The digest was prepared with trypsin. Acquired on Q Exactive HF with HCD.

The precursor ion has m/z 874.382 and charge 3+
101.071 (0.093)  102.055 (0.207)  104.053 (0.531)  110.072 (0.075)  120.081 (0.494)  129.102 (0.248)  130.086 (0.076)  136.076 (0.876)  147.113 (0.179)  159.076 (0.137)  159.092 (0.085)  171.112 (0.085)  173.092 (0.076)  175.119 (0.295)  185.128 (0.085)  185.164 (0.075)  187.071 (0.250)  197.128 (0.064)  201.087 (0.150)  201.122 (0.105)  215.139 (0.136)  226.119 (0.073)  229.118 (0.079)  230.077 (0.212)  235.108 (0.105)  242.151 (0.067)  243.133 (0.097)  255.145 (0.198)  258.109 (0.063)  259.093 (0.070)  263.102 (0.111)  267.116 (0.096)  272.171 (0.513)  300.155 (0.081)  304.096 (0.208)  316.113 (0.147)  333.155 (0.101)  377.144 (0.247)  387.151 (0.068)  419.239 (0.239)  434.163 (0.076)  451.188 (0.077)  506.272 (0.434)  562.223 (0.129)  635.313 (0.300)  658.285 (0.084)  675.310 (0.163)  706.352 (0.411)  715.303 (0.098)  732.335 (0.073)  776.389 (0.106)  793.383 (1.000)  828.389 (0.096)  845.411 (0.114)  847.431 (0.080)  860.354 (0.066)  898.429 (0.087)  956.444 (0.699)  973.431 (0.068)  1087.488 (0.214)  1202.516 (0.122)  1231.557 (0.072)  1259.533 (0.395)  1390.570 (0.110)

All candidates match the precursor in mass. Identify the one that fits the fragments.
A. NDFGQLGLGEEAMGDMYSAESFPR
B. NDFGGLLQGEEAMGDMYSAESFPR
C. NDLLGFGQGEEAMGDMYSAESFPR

Candidate A.

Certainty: 0.99
Identified fragments:
| m/z | ion |
|---|---|
| 101.071 | Q immonium |
| 102.055 | E immonium |
| 104.053 | M immonium |
| 120.081 | F immonium |
| 136.076 | Y immonium |
| 159.076 | internal SA |
| 171.112 | internal LG |
| 173.092 | internal EA-CO |
| 175.119 | y1 |
| 187.071 | internal GE |
| 201.087 | internal EA |
| 230.077 | b2 |
| 235.108 | internal SF |
| 242.151 | internal QL |
| 255.145 | y2-NH3 |
| 259.093 | internal EE |
| 263.102 | internal DF |
| 272.171 | y2 |
| 300.155 | internal LGE |
| 304.096 | internal MGD |
| 316.113 | internal GEE |
| 333.155 | internal FGQ |
| 377.144 | b3 |
| 387.151 | internal GEEA |
| 419.239 | y3 |
| 434.163 | b4 |
| 506.272 | y4 |
| 562.223 | b5 |
| 635.313 | y5 |
| 658.285 | b6-NH3 |
| 675.310 | b6 |
| 706.352 | y6 |
| 715.303 | b7-NH3 |
| 732.335 | b7 |
| 793.383 | y7 |
| 828.389 | b8-NH3 |
| 845.411 | b8 |
| 860.354 | y15^2 |
| 956.444 | y8 |
| 1087.488 | y9 |
| 1202.516 | y10 |
| 1231.557 | b12 |
| 1259.533 | y11 |
| 1390.570 | y12 |